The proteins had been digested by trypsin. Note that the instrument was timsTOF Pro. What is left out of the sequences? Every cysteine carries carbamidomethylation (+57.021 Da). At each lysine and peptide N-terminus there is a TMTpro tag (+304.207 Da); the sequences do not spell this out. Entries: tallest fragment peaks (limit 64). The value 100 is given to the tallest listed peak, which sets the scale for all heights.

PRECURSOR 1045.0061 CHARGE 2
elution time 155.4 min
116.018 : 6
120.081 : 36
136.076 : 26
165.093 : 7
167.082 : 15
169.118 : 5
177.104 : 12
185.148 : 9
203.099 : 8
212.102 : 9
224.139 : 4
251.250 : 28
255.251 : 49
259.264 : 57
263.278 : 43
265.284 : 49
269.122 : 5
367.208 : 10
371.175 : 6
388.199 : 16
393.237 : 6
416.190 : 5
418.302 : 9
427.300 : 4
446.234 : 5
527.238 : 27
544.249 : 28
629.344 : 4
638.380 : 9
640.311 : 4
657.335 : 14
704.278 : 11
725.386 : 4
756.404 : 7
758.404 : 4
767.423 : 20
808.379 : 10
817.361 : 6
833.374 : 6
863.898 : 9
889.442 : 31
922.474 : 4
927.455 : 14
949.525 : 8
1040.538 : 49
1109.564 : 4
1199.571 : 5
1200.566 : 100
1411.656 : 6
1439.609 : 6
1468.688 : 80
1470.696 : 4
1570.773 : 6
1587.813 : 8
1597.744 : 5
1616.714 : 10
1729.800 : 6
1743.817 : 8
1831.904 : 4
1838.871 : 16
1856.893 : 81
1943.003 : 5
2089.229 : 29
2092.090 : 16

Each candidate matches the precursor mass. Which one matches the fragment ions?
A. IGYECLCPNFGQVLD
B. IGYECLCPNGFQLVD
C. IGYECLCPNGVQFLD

IGYECLCPNGFQLVD, listed as B. b and y ions matched in the spectrum: 9 for A, 11 for B and 9 for C.

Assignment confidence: almost certain, 99%
Fragment assignments: {"imm(F)": 120.081, "imm(Y)": 136.076, "int PN": 212.102, "int PNG": 269.122, "int LCP": 371.175, "int PNGF": 416.190, "b1": 418.302, "int PNGFQ": 544.249, "b3": 638.380, "int PNGFQL": 657.335, "b4": 767.423, "y8": 889.442, "b5": 927.455, "b6": 1040.538, "b7": 1200.566, "b9": 1411.656, "b10": 1468.688, "b11-H2O": 1597.744, "b12": 1743.817, "b13-H2O": 1838.871, "b13": 1856.893}